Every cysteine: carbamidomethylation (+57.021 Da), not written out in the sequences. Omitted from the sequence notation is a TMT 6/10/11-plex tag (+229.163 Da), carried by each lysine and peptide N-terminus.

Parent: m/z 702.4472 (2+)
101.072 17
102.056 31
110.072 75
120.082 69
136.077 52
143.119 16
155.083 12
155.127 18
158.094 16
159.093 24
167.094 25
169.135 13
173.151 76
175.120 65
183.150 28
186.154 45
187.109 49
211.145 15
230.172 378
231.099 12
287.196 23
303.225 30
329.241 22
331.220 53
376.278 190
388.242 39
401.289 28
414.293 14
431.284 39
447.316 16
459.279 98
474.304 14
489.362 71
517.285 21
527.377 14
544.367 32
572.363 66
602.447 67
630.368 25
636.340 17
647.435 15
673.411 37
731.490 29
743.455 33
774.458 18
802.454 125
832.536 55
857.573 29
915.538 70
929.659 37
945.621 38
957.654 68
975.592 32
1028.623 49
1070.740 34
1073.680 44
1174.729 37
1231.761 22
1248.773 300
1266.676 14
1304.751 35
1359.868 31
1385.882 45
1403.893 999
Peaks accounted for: 102.056 = Imm-E, 230.172 = tag ion, 303.225 = a(1), 331.220 = b(1), 376.278 = y(1), 388.242 = b(2), 431.284 = a(3), 459.279 = b(3), 489.362 = y(2), 544.367 = a(4), 572.363 = b(4), 602.447 = y(3), 673.411 = b(5), 731.490 = y(4), 774.458 = a(6), 802.454 = b(6), 832.536 = y(5), 915.538 = b(7), 945.621 = y(6), 1028.623 = b(8), 1073.680 = y(8), 1403.893 = p
Candidates, best first:
- TGALTELLK | confident
Formula: C58[13C]8H116N12[15N]2O18
Calculated mass: 1402.8801 Da
Error: -0.2 ppm
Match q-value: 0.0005
Taxon: Cupriavidus necator
Residues the ladder does not order: none

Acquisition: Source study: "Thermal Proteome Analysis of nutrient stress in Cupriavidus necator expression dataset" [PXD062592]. Organism of origin: Cupriavidus necator H16. The sample: strain: H16; material: cells. The protein sample was treated with trypsin for digestion. Which instrument? Q Exactive. Where isotope peaks gave a fragment's charge, it was converted to its singly charged m/z.